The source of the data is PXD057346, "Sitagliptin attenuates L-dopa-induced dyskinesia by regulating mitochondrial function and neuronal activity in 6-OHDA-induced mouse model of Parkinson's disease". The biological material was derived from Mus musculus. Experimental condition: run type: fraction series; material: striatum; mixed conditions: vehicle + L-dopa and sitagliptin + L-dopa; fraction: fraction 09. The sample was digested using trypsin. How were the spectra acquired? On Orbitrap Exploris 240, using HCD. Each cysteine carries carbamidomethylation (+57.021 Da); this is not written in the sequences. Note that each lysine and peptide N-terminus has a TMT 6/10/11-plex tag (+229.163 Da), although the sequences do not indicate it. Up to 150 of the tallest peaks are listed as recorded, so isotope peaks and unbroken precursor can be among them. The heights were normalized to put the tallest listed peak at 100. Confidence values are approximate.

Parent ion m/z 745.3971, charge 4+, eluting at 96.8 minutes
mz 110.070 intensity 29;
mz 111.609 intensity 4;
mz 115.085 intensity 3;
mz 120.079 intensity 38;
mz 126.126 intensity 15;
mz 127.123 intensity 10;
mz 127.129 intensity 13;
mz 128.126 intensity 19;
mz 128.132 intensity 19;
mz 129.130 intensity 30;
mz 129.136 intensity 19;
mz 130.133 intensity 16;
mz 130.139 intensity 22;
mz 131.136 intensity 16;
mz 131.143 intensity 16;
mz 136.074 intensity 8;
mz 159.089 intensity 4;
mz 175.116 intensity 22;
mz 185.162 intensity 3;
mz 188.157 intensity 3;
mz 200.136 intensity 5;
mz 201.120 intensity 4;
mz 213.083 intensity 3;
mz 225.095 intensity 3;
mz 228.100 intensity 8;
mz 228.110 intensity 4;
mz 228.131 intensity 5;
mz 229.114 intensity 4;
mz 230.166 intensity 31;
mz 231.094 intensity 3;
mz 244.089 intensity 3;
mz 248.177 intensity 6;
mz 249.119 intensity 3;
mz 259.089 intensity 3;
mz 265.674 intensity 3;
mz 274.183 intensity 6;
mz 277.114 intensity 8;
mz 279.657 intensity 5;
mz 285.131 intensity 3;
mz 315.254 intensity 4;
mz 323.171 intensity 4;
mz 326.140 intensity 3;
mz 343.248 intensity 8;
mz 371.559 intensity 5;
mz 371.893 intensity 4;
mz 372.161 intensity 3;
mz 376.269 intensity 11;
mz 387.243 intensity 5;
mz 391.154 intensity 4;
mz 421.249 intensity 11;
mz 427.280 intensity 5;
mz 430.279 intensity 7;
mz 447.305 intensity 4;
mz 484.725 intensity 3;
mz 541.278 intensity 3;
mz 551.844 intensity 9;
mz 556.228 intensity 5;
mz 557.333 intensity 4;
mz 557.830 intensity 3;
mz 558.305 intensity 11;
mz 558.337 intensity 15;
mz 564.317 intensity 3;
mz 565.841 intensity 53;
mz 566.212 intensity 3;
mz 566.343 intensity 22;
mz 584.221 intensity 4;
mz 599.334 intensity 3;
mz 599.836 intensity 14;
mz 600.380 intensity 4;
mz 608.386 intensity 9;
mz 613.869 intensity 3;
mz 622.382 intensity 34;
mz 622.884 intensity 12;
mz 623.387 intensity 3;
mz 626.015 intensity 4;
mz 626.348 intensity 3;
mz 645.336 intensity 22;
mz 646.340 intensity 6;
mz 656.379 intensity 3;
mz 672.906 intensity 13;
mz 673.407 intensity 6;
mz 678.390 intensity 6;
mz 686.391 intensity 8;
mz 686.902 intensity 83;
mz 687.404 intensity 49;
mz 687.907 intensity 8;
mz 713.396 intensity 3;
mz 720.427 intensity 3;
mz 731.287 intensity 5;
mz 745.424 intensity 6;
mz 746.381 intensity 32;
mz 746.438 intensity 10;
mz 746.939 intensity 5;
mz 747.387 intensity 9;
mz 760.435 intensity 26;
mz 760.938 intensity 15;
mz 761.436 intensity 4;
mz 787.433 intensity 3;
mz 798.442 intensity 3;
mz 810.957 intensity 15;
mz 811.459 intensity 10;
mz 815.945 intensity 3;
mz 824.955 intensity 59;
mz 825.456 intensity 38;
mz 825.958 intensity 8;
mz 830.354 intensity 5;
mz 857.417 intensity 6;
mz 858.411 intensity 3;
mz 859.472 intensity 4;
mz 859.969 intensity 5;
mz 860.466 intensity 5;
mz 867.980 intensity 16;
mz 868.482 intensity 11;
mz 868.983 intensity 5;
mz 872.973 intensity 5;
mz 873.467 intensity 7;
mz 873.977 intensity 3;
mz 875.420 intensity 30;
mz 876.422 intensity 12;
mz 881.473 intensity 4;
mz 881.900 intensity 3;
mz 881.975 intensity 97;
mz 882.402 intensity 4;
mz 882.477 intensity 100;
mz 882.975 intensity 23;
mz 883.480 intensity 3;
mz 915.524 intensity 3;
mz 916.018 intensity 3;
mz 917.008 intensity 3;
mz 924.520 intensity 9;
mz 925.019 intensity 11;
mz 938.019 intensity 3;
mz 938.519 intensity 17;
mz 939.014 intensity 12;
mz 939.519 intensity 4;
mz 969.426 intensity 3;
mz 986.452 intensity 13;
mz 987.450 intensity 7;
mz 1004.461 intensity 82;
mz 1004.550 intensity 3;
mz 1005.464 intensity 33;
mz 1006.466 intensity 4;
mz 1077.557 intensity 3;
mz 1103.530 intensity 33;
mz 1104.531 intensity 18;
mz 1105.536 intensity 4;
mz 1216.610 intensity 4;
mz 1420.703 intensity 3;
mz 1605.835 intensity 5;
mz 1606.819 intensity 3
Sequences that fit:
- LSQQSKLEFENLVEETSHFVR (99%)
Modifications: only the fixed ones | Molecular formula: C127[13C]8H214N32[15N]2O41 | Monoisotopic mass: 2977.5915 Da | Precursor error: -10.8 ppm | Share of listed intensity explained: 79% | Bond coverage: 18 of 20 | Taxon: Mus musculus | Precursor neutral mass: 2977.559 Da | Order taken from the database: S5-K6, E15-T16
Marked peaks:
ion	m/z
y1	175.12
y2	274.18
y3	421.25
y4	558.31
y4++	279.66
y5	645.34
y5++	323.17
y7	875.42
y8	1004.46
y9	1103.53
y10	1216.61
b1	343.25
b2	430.28
b3	558.34
b4	686.39
b6++	565.84
b7++	622.38
b8++	686.90
b9++	760.44
b10++	824.96
b11++	881.98
b12++	938.52
y4-NH3	541.28
y7-H2O	857.42
y8-H2O	986.45
b6-NH3++	557.33
b7-NH3++	613.87
b8-NH3++	678.39
b10-H2O++	815.95
b11-H2O++	872.97
b11-NH3++	873.47
a1	315.25
internal NL-CO	200.14
internal VE-CO	201.12
internal ET-H2O	213.08
internal SH	225.10
internal NL	228.13
internal VE	229.11
internal ET	231.09
internal EN	244.09
internal EF-CO	249.12
internal EE	259.09
internal EF	277.11
internal HF	285.13
internal TSH	326.14
internal SHF	372.16
internal FEN	391.15
internal KLE	600.38
immonium H	110.07
immonium F	120.08
cleaved tag	230.17
reporter	126.13
reporter	127.12
reporter	127.13
reporter	128.13
reporter	128.13
reporter	129.13
reporter	129.14
reporter	130.13
reporter	130.14
reporter	131.14
reporter	131.14
b6-NH3++ isotope	557.83
b6++ isotope	566.34
b7++ isotope	622.88
b7++ 2nd isotope	623.39
y5 isotope	646.34
b8++ isotope	687.40
b8++ 2nd isotope	687.91
b9++ isotope	760.94
b9++ 2nd isotope	761.44
b10++ isotope	825.46
b10++ 2nd isotope	825.96
y7 isotope	876.42
b11++ isotope	882.48
b11++ 2nd isotope	882.98
b11++ 3rd isotope	883.48
b12++ isotope	939.01
b12++ 2nd isotope	939.52
y8-H2O isotope	987.45
y8 isotope	1005.46
y8 2nd isotope	1006.47
y9 isotope	1104.53
y9 2nd isotope	1105.54